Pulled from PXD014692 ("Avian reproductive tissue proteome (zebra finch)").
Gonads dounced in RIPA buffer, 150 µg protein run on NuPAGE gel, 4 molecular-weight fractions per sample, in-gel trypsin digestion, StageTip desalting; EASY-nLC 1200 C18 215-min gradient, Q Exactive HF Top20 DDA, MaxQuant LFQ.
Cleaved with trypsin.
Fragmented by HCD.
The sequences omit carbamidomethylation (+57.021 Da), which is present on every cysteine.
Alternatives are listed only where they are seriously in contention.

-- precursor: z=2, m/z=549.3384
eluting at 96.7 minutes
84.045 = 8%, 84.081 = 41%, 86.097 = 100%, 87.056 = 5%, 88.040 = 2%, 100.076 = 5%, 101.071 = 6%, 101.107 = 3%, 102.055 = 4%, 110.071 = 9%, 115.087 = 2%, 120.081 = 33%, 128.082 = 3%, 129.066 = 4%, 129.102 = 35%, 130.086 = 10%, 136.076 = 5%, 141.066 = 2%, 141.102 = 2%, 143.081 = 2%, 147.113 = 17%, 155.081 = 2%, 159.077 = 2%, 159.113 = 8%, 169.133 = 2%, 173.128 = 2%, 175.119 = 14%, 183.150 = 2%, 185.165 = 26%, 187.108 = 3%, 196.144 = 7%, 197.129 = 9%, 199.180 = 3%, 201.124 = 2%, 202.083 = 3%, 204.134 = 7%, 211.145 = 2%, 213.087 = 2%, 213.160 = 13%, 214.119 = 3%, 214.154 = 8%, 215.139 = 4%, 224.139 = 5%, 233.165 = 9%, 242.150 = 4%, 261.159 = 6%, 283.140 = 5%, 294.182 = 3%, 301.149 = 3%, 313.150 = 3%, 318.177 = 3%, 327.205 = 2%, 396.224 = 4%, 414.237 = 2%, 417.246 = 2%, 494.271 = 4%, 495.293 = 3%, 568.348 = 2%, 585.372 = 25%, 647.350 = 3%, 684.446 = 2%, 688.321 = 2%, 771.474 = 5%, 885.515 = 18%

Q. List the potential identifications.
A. IVNSVPSLLR
Match probability: 99%
Alternatives: none

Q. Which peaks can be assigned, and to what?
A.
86.097 → imm L/I
87.056 → imm N
159.113 → int(SV-CO)
169.133 → int(VP-CO)
173.128 → int(SL-CO)
175.119 → y1
185.165 → a2
187.108 → int(SV)
197.129 → int(VP)
201.124 → int(SL)
202.083 → int(NS)
213.160 → b2
214.119 → int(VN)
283.140 → int(VNS-H2O)
301.149 → int(VNS)
327.205 → b3
396.224 → b4-H2O
414.237 → b4
495.293 → b5-H2O
568.348 → y5-NH3
585.372 → y5
684.446 → y6
771.474 → y7
885.515 → y8

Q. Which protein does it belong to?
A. BH3-interacting domain death agonist (BID, A0A674HIP1), residues 148 to 157.

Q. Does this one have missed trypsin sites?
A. It has none.